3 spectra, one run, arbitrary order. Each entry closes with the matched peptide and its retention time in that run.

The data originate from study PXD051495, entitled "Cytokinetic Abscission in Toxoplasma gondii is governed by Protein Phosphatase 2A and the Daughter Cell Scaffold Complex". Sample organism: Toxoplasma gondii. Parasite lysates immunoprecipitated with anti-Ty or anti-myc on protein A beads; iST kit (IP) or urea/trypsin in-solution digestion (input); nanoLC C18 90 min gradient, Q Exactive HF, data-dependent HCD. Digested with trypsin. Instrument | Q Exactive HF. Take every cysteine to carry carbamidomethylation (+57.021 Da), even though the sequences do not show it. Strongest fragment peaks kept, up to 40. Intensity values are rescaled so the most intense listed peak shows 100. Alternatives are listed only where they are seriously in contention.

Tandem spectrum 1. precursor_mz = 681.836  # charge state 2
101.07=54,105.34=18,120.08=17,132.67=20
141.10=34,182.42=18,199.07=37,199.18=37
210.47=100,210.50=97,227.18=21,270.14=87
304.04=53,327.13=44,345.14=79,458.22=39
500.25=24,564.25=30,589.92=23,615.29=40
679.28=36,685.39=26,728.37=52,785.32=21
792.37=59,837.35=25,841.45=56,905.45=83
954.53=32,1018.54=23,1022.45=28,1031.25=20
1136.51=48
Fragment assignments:
m/z 564.25: y4
m/z 679.28: y5
m/z 792.37: y6
m/z 905.45: y7
m/z 1018.54: y8
m/z 345.14: b3
m/z 458.22: b4
m/z 500.25: y4-CH4SO
m/z 615.29: y5-CH4SO
m/z 728.37: y6-CH4SO
m/z 841.45: y7-CH4SO
m/z 954.53: y8-CH4SO
m/z 199.07: b2-H2O
m/z 327.13: b3-H2O
m/z 101.07: immonium Q
First choice: DTQILLDM[Oxidation]QNR - firm
RT (min): 36.6

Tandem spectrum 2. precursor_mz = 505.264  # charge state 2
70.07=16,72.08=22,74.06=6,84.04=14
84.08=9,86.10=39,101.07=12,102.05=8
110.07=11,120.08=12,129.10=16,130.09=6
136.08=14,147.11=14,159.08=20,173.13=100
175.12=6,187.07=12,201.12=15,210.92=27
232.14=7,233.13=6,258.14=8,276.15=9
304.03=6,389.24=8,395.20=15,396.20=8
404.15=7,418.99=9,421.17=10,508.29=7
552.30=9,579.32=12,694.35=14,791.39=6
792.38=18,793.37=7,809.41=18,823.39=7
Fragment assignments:
m/z 147.11: y1
m/z 276.15: y2
m/z 389.24: y3
m/z 552.30: y4
m/z 809.41: y6
m/z 201.12: b2
m/z 129.10: y1-H2O
m/z 130.09: y1-NH3
m/z 258.14: y2-H2O
m/z 791.39: y6-H2O
m/z 792.38: y6-NH3
m/z 396.20: y6-H2O²⁺
m/z 74.06: a1
m/z 173.13: a2
m/z 72.08: immonium V
m/z 84.04: immonium E-H2O
m/z 84.08: immonium K-NH3
m/z 86.10: immonium L/I
m/z 101.07: immonium Q
m/z 102.05: immonium E
m/z 136.08: immonium Y
First choice: TVQEYLEK - firm
Likely interfering peptide: DAEDAIYGR/2 at m/z 505.23, with y1 175.12, b2 187.07, y2 232.14, y3 395.20, y4 508.29, y5 579.32, y6 694.35, y7 823.39
RT (min): 25.9

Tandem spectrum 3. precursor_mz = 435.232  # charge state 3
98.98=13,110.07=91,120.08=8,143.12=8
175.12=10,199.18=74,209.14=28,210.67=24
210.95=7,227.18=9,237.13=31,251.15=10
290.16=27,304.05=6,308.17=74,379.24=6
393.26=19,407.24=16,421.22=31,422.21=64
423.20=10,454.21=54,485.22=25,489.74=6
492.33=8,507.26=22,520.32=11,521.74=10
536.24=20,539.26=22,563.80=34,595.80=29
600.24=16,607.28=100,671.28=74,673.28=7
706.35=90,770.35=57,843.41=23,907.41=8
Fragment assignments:
m/z 175.12: y1
m/z 485.22: y3
m/z 600.24: y4
m/z 671.28: y5
m/z 770.35: y6
m/z 907.41: y7
m/z 454.21: y7²⁺
m/z 539.26: y9²⁺
m/z 595.80: y10²⁺
m/z 227.18: b2
m/z 421.22: y3-CH4SO
m/z 607.28: y5-CH4SO
m/z 706.35: y6-CH4SO
m/z 843.41: y7-CH4SO
m/z 422.21: y7-CH4SO²⁺
m/z 507.26: y9-CH4SO²⁺
m/z 563.80: y10-CH4SO²⁺
m/z 199.18: a2
m/z 308.17: internal GLH
m/z 407.24: internal GLHV
m/z 110.07: immonium H
First choice: ILGLHVADYM[Oxidation]R - firm
RT (min): 45.7